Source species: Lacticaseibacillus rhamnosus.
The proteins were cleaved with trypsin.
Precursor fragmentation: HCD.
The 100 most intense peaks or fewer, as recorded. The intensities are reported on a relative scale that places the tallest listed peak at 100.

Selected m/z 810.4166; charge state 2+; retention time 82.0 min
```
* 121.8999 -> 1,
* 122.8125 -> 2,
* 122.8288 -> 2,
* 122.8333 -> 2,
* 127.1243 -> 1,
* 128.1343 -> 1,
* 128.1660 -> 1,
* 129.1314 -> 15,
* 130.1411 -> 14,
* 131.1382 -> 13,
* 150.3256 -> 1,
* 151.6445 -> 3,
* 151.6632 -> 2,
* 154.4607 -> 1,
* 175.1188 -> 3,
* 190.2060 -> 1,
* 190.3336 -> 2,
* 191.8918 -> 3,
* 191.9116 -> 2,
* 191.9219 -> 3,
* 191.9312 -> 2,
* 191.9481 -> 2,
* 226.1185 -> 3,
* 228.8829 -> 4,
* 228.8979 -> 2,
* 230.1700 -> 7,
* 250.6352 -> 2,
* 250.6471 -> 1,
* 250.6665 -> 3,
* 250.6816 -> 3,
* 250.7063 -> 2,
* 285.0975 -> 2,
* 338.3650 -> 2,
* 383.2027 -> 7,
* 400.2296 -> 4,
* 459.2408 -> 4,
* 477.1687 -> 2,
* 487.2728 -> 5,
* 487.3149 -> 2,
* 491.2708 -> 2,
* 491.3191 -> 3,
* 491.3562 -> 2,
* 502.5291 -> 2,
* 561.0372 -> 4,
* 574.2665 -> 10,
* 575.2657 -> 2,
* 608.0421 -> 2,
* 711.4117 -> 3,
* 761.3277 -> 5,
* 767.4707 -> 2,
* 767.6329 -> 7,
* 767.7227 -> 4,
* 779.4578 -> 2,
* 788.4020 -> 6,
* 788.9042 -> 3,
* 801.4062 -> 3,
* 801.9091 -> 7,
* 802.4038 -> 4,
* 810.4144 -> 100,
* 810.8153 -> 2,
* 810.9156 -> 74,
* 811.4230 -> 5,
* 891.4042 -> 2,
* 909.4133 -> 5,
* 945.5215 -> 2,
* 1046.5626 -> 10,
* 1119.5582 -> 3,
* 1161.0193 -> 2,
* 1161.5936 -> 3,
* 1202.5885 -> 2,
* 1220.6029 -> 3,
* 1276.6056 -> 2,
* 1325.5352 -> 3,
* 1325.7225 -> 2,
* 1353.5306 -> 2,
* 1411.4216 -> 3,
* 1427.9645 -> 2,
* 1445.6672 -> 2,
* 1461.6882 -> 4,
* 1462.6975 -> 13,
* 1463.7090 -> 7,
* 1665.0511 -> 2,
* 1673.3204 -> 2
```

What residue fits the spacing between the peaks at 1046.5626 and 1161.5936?
For a gap of 115.0310, the match is aspartate (D), with residue mass 115.0269.

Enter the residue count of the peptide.
The peptide is 12 residues long.

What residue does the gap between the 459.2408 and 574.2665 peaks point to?
The difference is 115.0257, which corresponds to aspartate (D), residue mass 115.0269.

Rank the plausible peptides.
[TMT6plex]-NDDTFSPLTPQR [99%]

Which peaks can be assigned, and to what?
- y1, 175.1188
- y3, 400.2296
- y6, 711.4117
- y8, 945.5215
- y9, 1046.5626
- y10, 1161.5936
- y11, 1276.6056
- b2, 459.2408
- b3, 574.2665
- b6, 909.4133
- b8, 1119.5582
- b9, 1220.6029
- y3-NH3, 383.2027
- b6-H2O, 891.4042
- b9-H2O, 1202.5885
- precursor-H2O(2+), 801.4062
- precursor-NH3(2+), 801.9091
- precursor(2+), 810.4144
- cleaved tag, 230.1700
- reporter ion, 127.1243
- reporter ion, 128.1343
- reporter ion, 129.1314
- reporter ion, 130.1411
- reporter ion, 131.1382
- b3 iso1, 575.2657
- precursor-NH3(2+) iso1, 802.4038
- precursor(2+) iso1, 810.9156
- precursor(2+) iso2, 811.4230

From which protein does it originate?
Dipeptidase (CYJ91_03560, A0AAP8LX15), residues 27 to 38 (shared; other genes: 2).